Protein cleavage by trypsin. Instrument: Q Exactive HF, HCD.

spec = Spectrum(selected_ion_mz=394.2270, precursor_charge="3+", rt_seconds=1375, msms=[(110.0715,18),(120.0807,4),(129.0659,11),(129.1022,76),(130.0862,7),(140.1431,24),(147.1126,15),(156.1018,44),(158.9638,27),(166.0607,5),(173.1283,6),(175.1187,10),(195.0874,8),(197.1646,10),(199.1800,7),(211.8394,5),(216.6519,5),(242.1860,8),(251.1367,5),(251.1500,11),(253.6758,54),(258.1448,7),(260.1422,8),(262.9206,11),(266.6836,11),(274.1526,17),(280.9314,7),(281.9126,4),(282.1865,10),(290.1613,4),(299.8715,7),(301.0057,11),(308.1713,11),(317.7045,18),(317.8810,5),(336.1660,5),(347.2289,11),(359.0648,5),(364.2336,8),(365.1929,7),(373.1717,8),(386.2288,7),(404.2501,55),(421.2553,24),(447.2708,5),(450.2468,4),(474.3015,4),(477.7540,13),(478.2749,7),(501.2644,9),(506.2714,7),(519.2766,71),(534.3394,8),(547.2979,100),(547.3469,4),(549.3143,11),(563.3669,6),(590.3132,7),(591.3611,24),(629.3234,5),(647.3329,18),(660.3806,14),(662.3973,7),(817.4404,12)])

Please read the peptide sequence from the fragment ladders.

The neutral mass is 1179.659 Da for the 3+ precursor at m/z 394.2270.

Beginning at water plus a proton (19.018), read the y ions from the C-terminus:
y1 147.1126: +128.0948 = K
y 347.2289: +200.1163 = a gap that could be L/I + S, or T + V
y 404.2501: +57.0212 = G
y 519.2766: +115.0265 = D
y 590.3132: +71.0366 = A
y 647.3329: +57.0197 = G
y 817.4404: +170.1075 = a gap that could be A + V, or G + L/I
Going from the last y ion to the whole peptide (MH+): 363.23 = a gap, left open

The b-ion series, read from the N-terminus, with a start of 1.007 (one proton):
b 364.2336: +363.2263 = a gap, left open
b 421.2553: +57.0217 = G
b 534.3394: +113.0841 = L/I
b 591.3611: +57.0217 = G
b 662.3973: +71.0362 = A

Putting the steps together: <363.2263>GLGADG<200.1163>K. This is not a full sequence. Leu and Ile weigh the same, so both are written L.

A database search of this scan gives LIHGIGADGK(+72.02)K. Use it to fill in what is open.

363.2263: LIH, 363.227 by calculation
200.1163: K(+72.02), 200.116 by calculation
The whole peptide comes to 1179.661 Da, against 1179.659 measured.

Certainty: highly likely
Interpreted peaks: immonium H at 110.0715; y1-18 at 129.1022; y1-17 at 130.0862; y1 at 147.1126; a2 at 199.1800; y4-18^2 at 251.1367; y4^2 at 260.1422; internal-IHG at 308.1713; y2 at 347.2289; b3 at 364.2336; internal-HGIG at 365.1929; internal-DGK(+72.02) at 373.1717; y3 at 404.2501; b4 at 421.2553; y9^2 at 477.7540; y4-18 at 501.2644; y4 at 519.2766; b5 at 534.3394; a6 at 563.3669; y5 at 590.3132; b6 at 591.3611; y6-18 at 629.3234; y6 at 647.3329; b7 at 662.3973; y8 at 817.4404